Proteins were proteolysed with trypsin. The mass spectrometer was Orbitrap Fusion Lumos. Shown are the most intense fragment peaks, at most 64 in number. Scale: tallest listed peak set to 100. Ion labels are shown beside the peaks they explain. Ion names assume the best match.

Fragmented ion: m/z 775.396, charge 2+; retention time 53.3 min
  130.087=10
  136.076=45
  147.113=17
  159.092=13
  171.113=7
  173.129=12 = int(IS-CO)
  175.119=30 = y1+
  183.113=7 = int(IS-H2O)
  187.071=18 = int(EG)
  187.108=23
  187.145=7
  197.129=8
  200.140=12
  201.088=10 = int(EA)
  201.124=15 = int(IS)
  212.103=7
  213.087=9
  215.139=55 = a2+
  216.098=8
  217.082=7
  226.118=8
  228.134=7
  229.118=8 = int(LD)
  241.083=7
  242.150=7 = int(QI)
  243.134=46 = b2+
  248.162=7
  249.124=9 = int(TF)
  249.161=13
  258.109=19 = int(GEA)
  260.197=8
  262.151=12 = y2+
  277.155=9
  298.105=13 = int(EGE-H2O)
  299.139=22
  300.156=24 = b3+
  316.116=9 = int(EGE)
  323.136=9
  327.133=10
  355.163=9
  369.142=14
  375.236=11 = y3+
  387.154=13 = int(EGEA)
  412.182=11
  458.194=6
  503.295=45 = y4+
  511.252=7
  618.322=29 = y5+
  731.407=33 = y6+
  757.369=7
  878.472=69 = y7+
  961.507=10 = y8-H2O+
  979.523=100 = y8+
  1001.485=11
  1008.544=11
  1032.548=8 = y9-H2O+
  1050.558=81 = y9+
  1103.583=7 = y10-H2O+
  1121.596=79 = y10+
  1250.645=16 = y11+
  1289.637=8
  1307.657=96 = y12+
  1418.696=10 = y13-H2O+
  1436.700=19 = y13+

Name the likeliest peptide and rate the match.
1) IEGEAATFLDQISR [99%]

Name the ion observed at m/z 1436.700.
m/z 1436.700 is assigned as y13+, that is, the last 13 residues (EGEAATFLDQISR), charge 1+.

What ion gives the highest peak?
It is y8+ at m/z 979.523: the last 8 residues (TFLDQISR), charge 1+.

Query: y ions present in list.
y1, y2, y3, y4, y5, y6, y7, y8, y9, y10, y11, y12 and y13.